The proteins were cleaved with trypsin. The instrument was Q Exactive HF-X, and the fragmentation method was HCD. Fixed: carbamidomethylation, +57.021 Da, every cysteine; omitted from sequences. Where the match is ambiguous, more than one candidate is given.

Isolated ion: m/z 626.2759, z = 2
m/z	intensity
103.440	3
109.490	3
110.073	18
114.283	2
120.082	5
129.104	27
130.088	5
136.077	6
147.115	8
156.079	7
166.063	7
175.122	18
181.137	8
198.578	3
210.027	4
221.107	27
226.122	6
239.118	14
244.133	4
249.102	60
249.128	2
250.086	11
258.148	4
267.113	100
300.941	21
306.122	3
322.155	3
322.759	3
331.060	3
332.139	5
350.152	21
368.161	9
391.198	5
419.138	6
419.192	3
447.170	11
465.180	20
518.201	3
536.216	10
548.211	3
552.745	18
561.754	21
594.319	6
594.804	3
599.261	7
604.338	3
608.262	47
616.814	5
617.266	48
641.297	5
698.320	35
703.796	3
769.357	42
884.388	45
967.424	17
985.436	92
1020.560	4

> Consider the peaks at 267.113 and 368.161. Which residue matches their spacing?
Subtraction gives 101.048, which matches the residue mass of threonine (T) (101.048).

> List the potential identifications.
EHTDAGSYSER, probability 99%

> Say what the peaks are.
immonium H at 110.07, immonium Y at 136.08, y1 at 175.12, a2 at 239.12, b2-H2O at 249.10, b2 at 267.11, b3-H2O at 350.15, b3 at 368.16, y3 at 391.20, b4-H2O at 465.18, b5-H2O at 536.22, y10-H2O++ at 552.75, y10++ at 561.75, precursor-H2O++ at 617.27, y5 at 641.30, y6 at 698.32, y7 at 769.36, y8 at 884.39, y9-H2O at 967.42, y9 at 985.44

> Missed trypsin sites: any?
No site was missed.

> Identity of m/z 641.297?
You are looking at y5 at m/z 641.297, which corresponds to the last 5 residues (SYSER), charge 1+.